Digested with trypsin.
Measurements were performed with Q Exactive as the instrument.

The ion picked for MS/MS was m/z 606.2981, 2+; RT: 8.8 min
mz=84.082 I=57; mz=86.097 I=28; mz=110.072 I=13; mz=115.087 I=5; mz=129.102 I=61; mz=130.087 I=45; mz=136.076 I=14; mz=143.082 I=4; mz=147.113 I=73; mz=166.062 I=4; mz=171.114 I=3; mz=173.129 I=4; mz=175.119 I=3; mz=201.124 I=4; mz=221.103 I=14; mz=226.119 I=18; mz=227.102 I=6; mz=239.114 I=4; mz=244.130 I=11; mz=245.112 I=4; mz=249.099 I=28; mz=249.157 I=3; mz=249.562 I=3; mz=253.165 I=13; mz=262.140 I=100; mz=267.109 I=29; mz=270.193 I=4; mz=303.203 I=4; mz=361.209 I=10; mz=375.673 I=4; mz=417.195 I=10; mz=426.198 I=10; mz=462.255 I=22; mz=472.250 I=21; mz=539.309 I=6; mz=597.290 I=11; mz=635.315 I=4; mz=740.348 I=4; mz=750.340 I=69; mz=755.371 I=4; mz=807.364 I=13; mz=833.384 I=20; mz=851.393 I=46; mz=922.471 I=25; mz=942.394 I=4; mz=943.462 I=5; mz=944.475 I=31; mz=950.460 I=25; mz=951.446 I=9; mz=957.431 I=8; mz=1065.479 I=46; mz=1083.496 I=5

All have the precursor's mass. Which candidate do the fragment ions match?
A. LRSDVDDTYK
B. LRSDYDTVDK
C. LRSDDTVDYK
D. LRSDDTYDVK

B fits best.

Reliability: firm
Peaks accounted for: y1 +K 147.113 | y2 +D 262.140 | y3 +V 361.209 | y4 +T 462.255 | y6 +YD 740.348 | y8 +SD 942.394 | b2 +LR 270.193 | b4 +SD 472.250 | b5 +Y 635.315 | b6 +D 750.340 | b6++ 375.673 | b7 +T 851.393 | b7++ 426.198 | b8 +V 950.460 | b9 +D 1065.479 | y1-H2O 129.102 | y1-NH3 130.087 | y2-H2O 244.130 | y2-NH3 245.112 | b2-NH3 253.165 | b7-H2O 833.384 | b7-H2O++ 417.195 | precursor-H2O++ 597.290 | internal TV-CO 173.129 | internal TV 201.124 | immonium K-NH3 84.082 | immonium L/I 86.097 | immonium Y 136.076